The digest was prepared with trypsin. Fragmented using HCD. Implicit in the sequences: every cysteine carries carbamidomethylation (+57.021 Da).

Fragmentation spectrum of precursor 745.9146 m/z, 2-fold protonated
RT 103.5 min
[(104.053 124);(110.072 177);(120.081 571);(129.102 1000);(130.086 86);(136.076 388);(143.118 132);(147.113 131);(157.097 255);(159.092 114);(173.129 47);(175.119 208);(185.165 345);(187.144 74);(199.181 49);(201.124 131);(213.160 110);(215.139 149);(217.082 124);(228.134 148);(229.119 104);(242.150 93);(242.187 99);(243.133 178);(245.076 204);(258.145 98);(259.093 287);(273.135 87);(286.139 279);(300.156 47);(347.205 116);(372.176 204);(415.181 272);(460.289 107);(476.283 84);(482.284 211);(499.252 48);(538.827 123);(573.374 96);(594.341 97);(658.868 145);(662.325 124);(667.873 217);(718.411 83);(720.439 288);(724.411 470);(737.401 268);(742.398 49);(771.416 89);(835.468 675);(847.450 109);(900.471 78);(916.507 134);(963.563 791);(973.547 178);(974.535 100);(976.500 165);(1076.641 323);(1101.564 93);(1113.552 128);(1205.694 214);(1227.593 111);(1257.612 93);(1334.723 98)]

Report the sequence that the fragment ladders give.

The precursor ion (m/z 745.9146, charge 2+) has a neutral mass of 1489.815 Da.

y ladder (C-terminus first), start = water + proton (19.018):
y1 175.119: +156.101 = R
y3 347.205: +172.086 = a gap that fits A + T (order open)
y4 460.289: +113.084 = L/I
y5 573.374: +113.085 = L/I
y6 720.439: +147.065 = F
y7 835.468: +115.029 = D
y8 963.563: +128.095 = K
y9 1076.641: +113.078 = L/I
y10 1205.694: +129.053 = E
y11 1334.723: +129.029 = E
The gap from the last y ion to the whole peptide (MH+) is 156.10, which corresponds to a gap that fits R, or G + V (order open)

b ladder, read from the N-terminal end, beginning with a proton (1.007):
b 157.097: +156.090 = a gap that fits R, or G + V (order open)
b 286.139: +129.042 = E
b 415.181: +129.042 = E

That gives [156.090]EELKDFLL[172.086]R; these steps do not settle the rest. I and L are not distinguished.

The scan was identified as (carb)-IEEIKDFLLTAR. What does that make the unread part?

(carb)-I accounts for the 156.090 gap (calc. 156.090).
TA accounts for the 172.086 gap (calc. 172.085).
Its calculated mass is 1489.814 Da, and the precursor gives 1489.815.

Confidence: 99%
Assigned peaks: 120.081 [F immonium] | 129.102 [a1+] | 157.097 [b1+] | 175.119 [y1+] | 187.144 [internal-LT-CO] | 215.139 [internal-LT] | 242.187 [internal-IK] | 243.133 [internal-EI] | 258.145 [a2+] | 259.093 [internal-EE] | 286.139 [b2+] | 347.205 [y3+] | 372.176 [internal-EEI] | 415.181 [b3+] | 460.289 [y4+] | 482.284 [y8++] | 538.827 [y9++] | 573.374 [y5+] | 594.341 [y10-H2O++] | 658.868 [b11++] | 667.873 [y11++] | 720.439 [y6+] | 737.401 [p-NH3++] | 835.468 [y7+] | 963.563 [y8+] | 1076.641 [y9+] | 1205.694 [y10+] | 1334.723 [y11+]